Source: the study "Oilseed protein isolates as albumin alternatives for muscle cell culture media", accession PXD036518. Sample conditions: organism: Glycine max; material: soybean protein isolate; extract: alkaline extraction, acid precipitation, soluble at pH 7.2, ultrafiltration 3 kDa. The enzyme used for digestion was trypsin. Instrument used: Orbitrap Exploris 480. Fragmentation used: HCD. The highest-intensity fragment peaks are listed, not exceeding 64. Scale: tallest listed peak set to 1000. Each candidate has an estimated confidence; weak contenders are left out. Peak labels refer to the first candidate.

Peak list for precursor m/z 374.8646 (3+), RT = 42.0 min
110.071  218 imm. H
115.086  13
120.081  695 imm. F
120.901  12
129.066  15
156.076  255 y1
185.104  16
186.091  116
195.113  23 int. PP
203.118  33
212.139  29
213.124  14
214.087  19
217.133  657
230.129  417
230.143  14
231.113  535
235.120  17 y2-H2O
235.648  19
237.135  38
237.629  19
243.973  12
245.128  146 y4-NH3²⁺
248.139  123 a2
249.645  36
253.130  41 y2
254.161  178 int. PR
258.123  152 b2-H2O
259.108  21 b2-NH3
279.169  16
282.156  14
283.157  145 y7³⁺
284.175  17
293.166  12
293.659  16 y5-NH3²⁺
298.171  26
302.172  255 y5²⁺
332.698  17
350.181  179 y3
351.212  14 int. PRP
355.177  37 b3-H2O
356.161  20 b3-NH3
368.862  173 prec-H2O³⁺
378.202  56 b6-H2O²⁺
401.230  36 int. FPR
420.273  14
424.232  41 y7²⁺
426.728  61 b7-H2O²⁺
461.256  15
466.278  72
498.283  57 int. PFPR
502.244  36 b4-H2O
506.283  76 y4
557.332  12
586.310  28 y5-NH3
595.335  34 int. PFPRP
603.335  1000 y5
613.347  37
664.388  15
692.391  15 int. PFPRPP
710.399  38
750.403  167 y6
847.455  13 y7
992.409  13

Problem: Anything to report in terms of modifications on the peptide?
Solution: Negative.

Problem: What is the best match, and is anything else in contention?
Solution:
- QFPFPRPPH, probability 99%